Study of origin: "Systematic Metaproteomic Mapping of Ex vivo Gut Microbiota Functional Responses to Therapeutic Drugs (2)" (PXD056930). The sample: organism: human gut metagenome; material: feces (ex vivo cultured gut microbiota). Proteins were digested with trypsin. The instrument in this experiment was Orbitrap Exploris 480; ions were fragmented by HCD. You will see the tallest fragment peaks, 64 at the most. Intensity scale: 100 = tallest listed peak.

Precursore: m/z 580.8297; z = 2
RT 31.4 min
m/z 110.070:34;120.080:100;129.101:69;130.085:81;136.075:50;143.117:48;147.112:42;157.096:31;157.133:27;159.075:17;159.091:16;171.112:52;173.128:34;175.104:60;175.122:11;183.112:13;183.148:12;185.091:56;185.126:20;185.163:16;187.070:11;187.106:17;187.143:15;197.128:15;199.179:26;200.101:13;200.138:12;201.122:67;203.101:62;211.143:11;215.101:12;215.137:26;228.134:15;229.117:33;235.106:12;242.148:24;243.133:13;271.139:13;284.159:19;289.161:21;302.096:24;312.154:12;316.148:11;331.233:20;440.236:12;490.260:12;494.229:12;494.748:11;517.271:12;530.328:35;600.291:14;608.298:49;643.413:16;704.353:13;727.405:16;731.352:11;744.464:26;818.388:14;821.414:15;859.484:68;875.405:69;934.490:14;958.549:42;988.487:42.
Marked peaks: y1 +K 147.112 | y3 +AI 331.233 | y5 +AQ 530.328 | y6 +I 643.413 | y7 +T 744.464 | y8 +D 859.484 | y9 +V 958.549 | b2 +TT 203.101 | y1-18 129.101 | y1-17 130.085 | b2-18 185.091 | b3-18 284.159 | int. AQA 271.139 | int. TVD 316.148
Assignment: TTVDTIAQAIK - high, 99%
Elemental formula: C50H89N13O18 | Backbone bonds with an ion: 7 of 10 | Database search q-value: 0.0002 | Observed mass: 1159.645 Da | Order not shown by the fragments: A7-Q8, A9-I10
Probable co-eluting peptide: VAALEGDVLGSYQHGAR (3+, m/z 581.63): b2 171.112 | b3 242.148 | y4 440.236 | y6 731.352 | y7 818.388 | y8 875.405 | y9 988.487